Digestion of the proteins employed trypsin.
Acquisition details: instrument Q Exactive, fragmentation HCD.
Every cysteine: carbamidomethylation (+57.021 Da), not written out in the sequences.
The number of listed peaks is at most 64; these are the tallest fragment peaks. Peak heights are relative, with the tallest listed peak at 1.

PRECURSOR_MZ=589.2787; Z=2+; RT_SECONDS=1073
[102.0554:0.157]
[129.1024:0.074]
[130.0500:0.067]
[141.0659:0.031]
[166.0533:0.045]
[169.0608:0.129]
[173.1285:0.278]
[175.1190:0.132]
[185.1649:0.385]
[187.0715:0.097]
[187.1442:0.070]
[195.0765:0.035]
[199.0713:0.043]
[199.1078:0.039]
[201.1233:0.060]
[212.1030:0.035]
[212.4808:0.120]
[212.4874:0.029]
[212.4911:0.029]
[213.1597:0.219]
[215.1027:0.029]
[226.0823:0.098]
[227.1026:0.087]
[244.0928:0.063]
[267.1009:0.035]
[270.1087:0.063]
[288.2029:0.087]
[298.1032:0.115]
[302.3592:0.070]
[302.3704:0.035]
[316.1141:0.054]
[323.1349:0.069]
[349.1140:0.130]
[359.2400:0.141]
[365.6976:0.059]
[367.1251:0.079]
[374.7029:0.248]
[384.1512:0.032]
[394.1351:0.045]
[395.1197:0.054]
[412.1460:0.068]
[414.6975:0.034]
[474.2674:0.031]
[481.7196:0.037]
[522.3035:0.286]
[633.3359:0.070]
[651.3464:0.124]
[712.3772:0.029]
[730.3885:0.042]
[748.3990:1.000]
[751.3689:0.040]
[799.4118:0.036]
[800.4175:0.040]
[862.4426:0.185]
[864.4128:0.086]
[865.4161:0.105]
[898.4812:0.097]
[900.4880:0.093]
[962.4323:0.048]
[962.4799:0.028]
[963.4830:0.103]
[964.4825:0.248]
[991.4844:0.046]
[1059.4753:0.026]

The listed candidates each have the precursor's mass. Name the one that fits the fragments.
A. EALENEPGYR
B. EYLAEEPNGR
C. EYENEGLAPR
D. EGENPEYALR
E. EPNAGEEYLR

The answer is D. Looking at matched b and y ions, we get 1 for A, 1 for B, 1 for C, 11 for D and 3 for E.

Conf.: 99%
Annotated peaks: 748.3990 -> y6; 522.3035 -> y4; 374.7029 -> y6^2; 862.4426 -> y7; 102.0554 -> a1; 359.2400 -> y3; 175.1190 -> y1; 169.0608 -> b2-H2O; 651.3464 -> y5; 298.1032 -> b3-H2O; 226.0823 -> EN-H2O internal; 187.0715 -> b2; 227.1026 -> PE internal; 288.2029 -> y2; 633.3359 -> y5-H2O; 412.1460 -> b4-H2O; 244.0928 -> EN internal; 365.6976 -> y6-H2O^2; 316.1141 -> b3; 991.4844 -> y8; 730.3885 -> y6-H2O; 199.1078 -> PE-CO internal; 212.1030 -> NP internal